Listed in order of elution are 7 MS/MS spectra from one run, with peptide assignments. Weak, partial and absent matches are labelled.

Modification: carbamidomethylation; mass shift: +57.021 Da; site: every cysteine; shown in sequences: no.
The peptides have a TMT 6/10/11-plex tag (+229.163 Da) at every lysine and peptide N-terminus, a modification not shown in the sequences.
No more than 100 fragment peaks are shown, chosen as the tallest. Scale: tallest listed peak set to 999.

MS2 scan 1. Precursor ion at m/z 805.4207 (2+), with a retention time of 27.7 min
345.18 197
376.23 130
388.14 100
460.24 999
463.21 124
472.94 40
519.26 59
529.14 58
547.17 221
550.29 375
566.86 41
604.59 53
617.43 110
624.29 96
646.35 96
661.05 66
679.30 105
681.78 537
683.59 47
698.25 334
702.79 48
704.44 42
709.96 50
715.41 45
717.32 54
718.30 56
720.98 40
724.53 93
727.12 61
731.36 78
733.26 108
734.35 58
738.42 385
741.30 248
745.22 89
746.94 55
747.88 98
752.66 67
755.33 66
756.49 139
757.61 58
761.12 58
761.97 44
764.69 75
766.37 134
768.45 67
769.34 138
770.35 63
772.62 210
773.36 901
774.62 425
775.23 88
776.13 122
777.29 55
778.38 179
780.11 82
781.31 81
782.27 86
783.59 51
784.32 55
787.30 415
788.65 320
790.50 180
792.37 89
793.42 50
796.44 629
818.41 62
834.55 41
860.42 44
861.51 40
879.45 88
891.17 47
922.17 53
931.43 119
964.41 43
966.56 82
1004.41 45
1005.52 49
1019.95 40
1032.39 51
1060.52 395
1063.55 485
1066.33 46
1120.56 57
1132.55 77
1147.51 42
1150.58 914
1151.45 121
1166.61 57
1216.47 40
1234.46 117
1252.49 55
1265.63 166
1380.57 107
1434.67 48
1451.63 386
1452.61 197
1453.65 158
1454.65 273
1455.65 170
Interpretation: DDSPSSLESSK (high)
Monoisotopic mass: 1608.8248 Da; Matched intensity: 39%; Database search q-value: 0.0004
Annotated peaks: y1+ (376.23), y2+ (463.21), y3+ (550.29), y4+ (679.30), y5+ (792.37), y6+ (879.45), y7+ (966.56), y8+ (1063.55), y9+ (1150.58), y10+ (1265.63), b1+ (345.18), b2+ (460.24), b3+ (547.17), b5+ (731.36), b6+ (818.41), b7+ (931.43), b8+ (1060.52), b9+ (1147.51), b10+ (1234.46), y9-H2O+ (1132.55), y10-H2O++ (624.29), b3-H2O+ (529.14), b10-H2O+ (1216.47), a3+ (519.26), prec-H2O++ (796.44), y5+ iso1 (793.42), y9+ iso1 (1151.45)

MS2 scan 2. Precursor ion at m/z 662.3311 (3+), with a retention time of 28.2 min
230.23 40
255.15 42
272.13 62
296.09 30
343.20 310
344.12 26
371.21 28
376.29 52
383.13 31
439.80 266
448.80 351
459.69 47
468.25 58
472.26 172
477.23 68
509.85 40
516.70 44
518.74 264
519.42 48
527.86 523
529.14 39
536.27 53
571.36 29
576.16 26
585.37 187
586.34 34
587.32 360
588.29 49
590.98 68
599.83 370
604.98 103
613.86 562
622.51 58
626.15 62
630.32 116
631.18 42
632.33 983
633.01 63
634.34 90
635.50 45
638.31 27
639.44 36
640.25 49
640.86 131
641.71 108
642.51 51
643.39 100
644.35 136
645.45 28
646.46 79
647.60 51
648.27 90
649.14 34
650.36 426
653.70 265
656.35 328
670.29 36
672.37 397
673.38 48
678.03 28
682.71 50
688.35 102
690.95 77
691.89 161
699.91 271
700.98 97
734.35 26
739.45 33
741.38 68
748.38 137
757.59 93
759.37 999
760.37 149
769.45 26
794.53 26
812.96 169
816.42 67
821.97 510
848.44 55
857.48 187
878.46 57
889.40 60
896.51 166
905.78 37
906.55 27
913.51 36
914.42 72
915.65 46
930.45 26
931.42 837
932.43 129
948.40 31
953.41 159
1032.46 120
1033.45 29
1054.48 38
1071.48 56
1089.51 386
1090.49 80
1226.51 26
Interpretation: LEDTAGDTGHSSLEAPR (high)
Monoisotopic mass: 1983.9701 Da; Matched intensity: 64%; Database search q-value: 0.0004
Annotated peaks: y2+ (272.13), y6+ (672.37), y8+ (896.51), y8++ (448.80), y9+ (953.41), y9++ (477.23), y10+ (1054.48), y10++ (527.86), y14++ (699.91), b3+ (587.32), b4+ (688.35), b6+ (816.42), b7+ (931.42), b8+ (1032.46), b8++ (516.70), b9+ (1089.51), b15++ (857.48), y2-NH3+ (255.15), y8-H2O+ (878.46), y8-H2O++ (439.80), y10-H2O++ (518.74), b9-H2O+ (1071.48), b11-H2O++ (648.27), b12-H2O++ (691.89), y3+ or b1+ (343.20), y4+ or b2+ (472.26), y5+ or y11++ (585.37), b10-H2O++ or y12-H2O++ (604.98), y12++ or b10++ (613.86), b13-H2O++ or y15-H2O++ (748.38), b13++ or y15++ (757.59), y7+ or b5+ (759.37), b14-H2O++ or y16-H2O++ (812.96), y16++ or b14++ (821.97), prec-H2O+++ (656.35), b3+ iso1 (588.29), y6+ iso1 (673.38), b7+ iso1 (932.43), b8+ iso1 (1033.45), b9+ iso1 (1090.49)

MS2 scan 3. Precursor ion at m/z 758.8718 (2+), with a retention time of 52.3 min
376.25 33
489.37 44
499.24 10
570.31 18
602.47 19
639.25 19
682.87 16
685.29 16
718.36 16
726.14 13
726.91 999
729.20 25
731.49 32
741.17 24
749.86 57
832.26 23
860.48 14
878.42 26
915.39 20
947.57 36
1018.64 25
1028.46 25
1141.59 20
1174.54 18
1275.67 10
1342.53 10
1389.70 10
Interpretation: INYEESM[Oxidation]MVR (low); alternatively INYEESMM[Oxidation]VR (low)
The fragments leave the site open.
Annotated peaks, taking the likeliest candidate: b5+ (878.42), b4-H2O+ (731.49), b5-H2O+ (860.48), b6-H2O+ (947.57), prec-H2O++ (749.86)

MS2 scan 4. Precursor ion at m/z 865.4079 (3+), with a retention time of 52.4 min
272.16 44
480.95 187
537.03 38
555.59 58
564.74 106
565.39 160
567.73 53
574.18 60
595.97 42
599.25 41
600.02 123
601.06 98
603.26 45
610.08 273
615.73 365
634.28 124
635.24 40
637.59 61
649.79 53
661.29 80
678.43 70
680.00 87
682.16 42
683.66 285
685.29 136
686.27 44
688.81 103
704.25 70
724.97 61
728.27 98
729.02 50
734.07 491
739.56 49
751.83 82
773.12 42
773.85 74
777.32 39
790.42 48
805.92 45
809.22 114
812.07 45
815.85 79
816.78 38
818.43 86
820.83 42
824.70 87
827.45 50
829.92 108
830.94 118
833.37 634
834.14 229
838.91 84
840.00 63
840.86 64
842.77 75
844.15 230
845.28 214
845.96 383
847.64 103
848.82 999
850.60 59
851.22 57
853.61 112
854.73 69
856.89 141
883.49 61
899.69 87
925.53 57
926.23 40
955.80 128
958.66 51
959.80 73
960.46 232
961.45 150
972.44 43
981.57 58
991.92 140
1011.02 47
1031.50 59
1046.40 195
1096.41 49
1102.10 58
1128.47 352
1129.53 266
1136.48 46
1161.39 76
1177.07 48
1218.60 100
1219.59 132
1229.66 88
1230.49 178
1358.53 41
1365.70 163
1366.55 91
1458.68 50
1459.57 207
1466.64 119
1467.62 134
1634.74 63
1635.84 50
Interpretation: ETSSPGTDDVFTPAPSDSPSSQR (fairly high)
Monoisotopic mass: 2593.1983 Da; Matched intensity: 33%; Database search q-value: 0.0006
Annotated peaks: y5+ (574.18), y6+ (661.29), y9+ (960.46), y9++ (480.95), y10+ (1031.50), y11+ (1128.47), y11++ (564.74), y12+ (1229.66), y12++ (615.73), y13++ (688.81), y16++ (853.61), b4+ (634.28), b10+ (1218.60), b11+ (1365.70), b11++ (683.66), b12+ (1466.64), b12++ (734.07), b14+ (1634.74), b18++ (1011.02), y13-H2O++ (680.00), b4+ iso1 (635.24), y9+ iso1 (961.45), y11+ iso1 (1129.53), b11+ iso1 (1366.55), b12+ iso1 (1467.62), b14+ iso1 (1635.84)

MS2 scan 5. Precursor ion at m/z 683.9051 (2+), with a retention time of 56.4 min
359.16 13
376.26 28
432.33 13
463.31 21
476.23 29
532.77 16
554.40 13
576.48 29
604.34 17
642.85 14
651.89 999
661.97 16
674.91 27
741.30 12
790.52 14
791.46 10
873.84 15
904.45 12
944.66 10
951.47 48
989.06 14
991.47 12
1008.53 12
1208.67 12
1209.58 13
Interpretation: EM[Oxidation]ATILSK (fairly high)
Monoisotopic mass: 1365.7943 Da; Matched intensity: 8%; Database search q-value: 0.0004
Annotated peaks: y1+ (376.26), y2+ (463.31), y3+ (576.48), b6+ (904.45), prec-H2O++ (674.91)

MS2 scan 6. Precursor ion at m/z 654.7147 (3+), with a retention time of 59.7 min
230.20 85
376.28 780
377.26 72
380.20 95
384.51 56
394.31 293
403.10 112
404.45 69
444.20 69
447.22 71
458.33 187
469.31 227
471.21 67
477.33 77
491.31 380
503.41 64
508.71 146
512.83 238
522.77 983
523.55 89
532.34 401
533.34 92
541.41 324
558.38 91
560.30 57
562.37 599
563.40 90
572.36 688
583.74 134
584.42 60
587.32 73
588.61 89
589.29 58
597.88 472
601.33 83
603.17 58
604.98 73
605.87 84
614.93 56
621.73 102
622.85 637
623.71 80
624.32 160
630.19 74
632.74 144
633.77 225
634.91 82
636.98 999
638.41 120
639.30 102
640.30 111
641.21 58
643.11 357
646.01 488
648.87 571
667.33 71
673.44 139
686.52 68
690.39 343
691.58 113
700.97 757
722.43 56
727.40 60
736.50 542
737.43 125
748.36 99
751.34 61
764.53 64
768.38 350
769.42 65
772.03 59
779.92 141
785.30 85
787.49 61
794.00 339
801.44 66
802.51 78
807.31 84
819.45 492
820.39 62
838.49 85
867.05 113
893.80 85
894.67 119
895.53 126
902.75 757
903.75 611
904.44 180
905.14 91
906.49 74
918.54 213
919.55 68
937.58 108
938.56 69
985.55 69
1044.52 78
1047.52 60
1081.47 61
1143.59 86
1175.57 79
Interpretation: KAEQEVEQWK (high)
Monoisotopic mass: 1961.1191 Da; Matched intensity: 43%; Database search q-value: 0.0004
Annotated peaks: y1+ (376.28), y2+ (562.37), y3+ (690.39), y4+ (819.45), y5+ (918.54), y6+ (1047.52), y7+ (1175.57), y7++ (588.61), b1+ (587.32), b3+ (787.49), b3++ (394.31), b4++ (458.33), b5+ (1044.52), b5++ (522.77), b6+ (1143.59), b6++ (572.36), b7++ (636.98), b8++ (700.97), b9++ (794.00), y3-NH3+ (673.44), y4-H2O+ (801.44), y4-NH3+ (802.51), prec-H2O+++ (648.87), y1+ iso1 (377.26), y2+ iso1 (563.40), y3+ iso1 (691.58), y4+ iso1 (820.39), y5+ iso1 (919.55)

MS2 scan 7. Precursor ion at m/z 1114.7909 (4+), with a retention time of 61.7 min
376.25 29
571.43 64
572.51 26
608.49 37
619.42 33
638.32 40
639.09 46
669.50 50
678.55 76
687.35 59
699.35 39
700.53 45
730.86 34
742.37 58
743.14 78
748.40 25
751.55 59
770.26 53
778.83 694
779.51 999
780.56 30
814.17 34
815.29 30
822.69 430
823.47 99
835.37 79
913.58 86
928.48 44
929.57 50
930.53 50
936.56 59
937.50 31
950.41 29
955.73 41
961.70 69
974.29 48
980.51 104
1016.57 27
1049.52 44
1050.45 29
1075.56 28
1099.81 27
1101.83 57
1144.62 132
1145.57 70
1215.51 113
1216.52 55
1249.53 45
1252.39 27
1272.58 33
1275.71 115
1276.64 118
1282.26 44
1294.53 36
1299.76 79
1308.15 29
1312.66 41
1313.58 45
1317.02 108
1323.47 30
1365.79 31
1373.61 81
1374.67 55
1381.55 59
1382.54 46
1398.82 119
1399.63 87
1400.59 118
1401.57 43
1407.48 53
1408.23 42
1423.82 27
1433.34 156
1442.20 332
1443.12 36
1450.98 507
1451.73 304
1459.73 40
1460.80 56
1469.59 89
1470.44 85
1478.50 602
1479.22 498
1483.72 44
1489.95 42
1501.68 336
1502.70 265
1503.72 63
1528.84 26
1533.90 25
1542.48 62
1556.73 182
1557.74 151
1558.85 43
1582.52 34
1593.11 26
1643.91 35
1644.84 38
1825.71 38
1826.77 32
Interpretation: NVQQDNSEAGTQPQVQTDAQQTSQSPPSPELTSEENK (high)
Monoisotopic mass: 4455.1315 Da; Matched intensity: 46%; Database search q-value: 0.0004
Annotated peaks: y1+ (376.25), y3+ (619.42), y4+ (748.40), y5+ (835.37), y6+ (936.56), y7+ (1049.52), y9+ (1275.71), y11+ (1459.73), y12+ (1556.73), y12++ (778.83), y13+ (1643.91), y13++ (822.69), y16++ (980.51), y23++ (1365.79), y25++ (1478.50), b3+ (571.43), b4+ (699.35), b6+ (928.48), b9+ (1215.51), b10+ (1272.58), b11+ (1373.61), b12+ (1501.68), b15++ (913.58), b22++ (1299.76), b25++ (1450.98), b12-H2O+ (1483.72), y25-H2O++ or y25-NH3++ (1469.59), b3+ iso1 (572.51), y6+ iso1 (937.50), y7+ iso1 (1050.45), b9+ iso1 (1216.52), b11+ iso1 (1374.67), b12+ iso1 (1502.70), y12+ iso1 (1557.74), y13+ iso1 (1644.84)

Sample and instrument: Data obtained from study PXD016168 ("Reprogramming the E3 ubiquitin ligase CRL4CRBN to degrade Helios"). The sample material stems from Homo sapiens. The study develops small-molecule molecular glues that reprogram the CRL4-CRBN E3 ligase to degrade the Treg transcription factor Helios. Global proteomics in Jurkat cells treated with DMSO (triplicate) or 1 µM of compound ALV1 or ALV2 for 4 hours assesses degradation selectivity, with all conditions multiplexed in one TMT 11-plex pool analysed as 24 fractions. Conditions of this sample: run type: fraction series; strain: Jurkat; material: cells; health: T-cell acute lymphoblastic leukemia cell line; time: 4 hours; tmt channels: vehicle (DMSO) x3, ALV1 1 µM, ALV2 1 µM; fraction: 2. The peptides come from proteins digested with trypsin. MS instrument: Orbitrap Fusion Lumos | fragmentation: CID. Expect fragment mass errors of up to 0.5 m/z.